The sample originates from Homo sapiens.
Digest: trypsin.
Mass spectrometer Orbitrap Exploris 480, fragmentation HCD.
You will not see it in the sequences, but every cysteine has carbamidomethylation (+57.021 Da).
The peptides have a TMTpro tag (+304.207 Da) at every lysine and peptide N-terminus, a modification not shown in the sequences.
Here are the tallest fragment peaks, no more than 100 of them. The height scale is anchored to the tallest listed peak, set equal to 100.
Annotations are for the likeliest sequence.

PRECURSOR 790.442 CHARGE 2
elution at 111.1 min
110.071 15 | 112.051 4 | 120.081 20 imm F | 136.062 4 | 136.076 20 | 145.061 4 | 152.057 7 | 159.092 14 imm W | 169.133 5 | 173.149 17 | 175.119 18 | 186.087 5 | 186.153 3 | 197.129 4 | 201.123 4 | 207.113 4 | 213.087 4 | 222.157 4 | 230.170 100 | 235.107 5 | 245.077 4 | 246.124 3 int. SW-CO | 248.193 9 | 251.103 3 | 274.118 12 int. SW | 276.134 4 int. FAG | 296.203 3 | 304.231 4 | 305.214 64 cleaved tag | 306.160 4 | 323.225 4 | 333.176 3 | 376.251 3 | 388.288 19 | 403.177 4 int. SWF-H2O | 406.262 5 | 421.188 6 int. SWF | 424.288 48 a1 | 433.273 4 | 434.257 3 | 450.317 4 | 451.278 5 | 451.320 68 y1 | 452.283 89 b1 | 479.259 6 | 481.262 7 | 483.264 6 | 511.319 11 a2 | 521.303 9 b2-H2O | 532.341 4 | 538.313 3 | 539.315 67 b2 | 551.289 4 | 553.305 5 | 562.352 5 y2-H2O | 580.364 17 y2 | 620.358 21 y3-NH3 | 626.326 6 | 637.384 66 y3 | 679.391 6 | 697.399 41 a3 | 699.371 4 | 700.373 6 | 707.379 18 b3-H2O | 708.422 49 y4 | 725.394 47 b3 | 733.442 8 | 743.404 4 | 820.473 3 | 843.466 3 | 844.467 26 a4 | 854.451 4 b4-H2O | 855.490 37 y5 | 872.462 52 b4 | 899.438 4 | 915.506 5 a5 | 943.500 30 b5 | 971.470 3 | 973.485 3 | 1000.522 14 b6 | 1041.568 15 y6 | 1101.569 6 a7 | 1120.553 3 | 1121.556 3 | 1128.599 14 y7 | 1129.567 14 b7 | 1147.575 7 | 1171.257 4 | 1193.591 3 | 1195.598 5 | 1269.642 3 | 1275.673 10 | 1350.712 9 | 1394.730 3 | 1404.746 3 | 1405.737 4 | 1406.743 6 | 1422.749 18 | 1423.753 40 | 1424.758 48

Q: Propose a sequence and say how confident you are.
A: FSWFAGEK - firm, 99%